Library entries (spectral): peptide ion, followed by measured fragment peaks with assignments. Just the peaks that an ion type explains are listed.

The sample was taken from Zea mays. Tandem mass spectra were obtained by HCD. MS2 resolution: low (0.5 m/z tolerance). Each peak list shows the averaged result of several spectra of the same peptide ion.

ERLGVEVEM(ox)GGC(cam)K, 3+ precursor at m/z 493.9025
307.2	413 y2
364.2	346 y3
428.4	95 a4
456.3	866 b4
537.4	384 b5-H2O
568.3	1000 y5
697.3	925 y6
698.3	167 y6 isotope
783.5	670 b7
784.5	152 b7 isotope
796.4	385 y7
884.6	154 a8
912.6	323 b8
Confidence: 99%